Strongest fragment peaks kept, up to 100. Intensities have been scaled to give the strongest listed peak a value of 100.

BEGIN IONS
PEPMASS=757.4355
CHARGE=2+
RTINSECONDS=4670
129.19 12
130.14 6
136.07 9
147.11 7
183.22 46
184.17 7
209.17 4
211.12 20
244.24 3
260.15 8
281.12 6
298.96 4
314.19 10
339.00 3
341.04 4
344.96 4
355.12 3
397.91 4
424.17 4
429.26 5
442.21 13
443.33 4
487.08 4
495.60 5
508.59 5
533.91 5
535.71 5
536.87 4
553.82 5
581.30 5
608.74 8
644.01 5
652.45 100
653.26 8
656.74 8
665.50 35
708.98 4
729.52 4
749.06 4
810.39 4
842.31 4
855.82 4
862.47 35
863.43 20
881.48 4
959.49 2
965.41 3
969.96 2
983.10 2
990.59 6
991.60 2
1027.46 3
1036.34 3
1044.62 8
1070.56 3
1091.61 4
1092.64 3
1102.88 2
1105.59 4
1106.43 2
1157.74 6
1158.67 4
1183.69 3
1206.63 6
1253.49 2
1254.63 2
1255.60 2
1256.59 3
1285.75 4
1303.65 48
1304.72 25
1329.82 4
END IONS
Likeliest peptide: [Delta:H(2)C(2)]-ALPTDKPLASAYLK 0.85; or other 0.15
Theoretical neutral mass: 1512.8552 Da | Error: +0.8 ppm | Explained intensity: 44% | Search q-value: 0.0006 | Neutral mass: 1512.856 Da | Stretches of unproven order: P7-A9, S10-A11
Peaks accounted for:
y12 1303.65
a2 183.22
y8 862.47
y12 isotope 1304.72
y8 isotope 863.43
b2 211.12
y1-18 129.19
imm Y 136.07
y2 260.15
y1 147.11
y11 1206.63
y9 990.59
y5 581.30
y13^2+ 708.98
y10 1105.59
b11 1091.61
y12-18 1285.75
b11 isotope 1092.64
y9 isotope 991.60
y10 isotope 1106.43
b12 1254.63

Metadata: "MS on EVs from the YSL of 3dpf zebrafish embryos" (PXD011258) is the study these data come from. Sample species: Danio rerio. The proteins were cleaved with trypsin. Precursors were fragmented using HCD; instrument: LTQ Orbitrap. MS2 resolution: low (0.5 m/z tolerance).